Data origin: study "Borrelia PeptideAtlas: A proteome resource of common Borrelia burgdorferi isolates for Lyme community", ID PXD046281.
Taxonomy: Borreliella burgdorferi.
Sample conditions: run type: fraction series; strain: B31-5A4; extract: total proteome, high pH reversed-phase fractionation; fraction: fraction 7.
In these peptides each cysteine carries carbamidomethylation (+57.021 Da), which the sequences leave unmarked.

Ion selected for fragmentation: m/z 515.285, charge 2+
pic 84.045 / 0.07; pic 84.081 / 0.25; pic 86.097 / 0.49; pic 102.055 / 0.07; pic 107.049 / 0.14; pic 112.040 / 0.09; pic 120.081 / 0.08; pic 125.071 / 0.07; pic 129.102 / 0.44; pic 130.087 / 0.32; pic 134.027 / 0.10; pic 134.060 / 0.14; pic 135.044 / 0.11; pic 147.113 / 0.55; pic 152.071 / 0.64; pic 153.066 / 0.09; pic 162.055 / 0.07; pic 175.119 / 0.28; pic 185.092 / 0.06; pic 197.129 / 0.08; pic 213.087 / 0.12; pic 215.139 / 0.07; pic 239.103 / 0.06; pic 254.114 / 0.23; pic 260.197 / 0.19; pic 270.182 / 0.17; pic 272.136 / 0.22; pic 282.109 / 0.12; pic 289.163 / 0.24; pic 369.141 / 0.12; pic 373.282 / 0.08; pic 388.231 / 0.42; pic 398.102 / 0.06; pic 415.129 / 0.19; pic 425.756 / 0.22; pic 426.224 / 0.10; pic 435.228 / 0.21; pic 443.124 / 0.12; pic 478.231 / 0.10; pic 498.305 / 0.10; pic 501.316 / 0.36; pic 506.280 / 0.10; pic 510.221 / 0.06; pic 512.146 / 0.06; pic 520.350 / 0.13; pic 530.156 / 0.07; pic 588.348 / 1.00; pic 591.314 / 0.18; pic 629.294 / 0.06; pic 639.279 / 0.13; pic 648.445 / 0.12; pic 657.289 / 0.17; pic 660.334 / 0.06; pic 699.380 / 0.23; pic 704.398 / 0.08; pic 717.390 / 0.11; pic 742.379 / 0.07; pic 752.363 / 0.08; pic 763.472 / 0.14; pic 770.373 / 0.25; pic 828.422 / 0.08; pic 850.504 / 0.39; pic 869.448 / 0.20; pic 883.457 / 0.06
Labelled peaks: 147.113 [y1 +K]; 260.197 [y2 +L]; 373.282 [y3 +I]; 272.136 [b5++]; 657.289 [b6 +N]; 770.373 [b7 +I]; 883.457 [b8 +L]; 129.102 [y1-H2O]; 130.087 [y1-NH3]; 639.279 [b6-H2O]; 752.363 [b7-H2O]; 629.294 [a6]; 742.379 [a7]; 506.280 [p-H2O++]; 84.045 [imm Q-NH3]; 84.081 [imm K-NH3]; 86.097 [imm L/I]
Best hit: KN(deam)GQNNILK [0.75]; alternatively KNGQNN(deam)ILK [0.10]; alternatively another sequence or form [0.15]
The peaks do not settle the modification site.
Observed mass: 1028.555 Da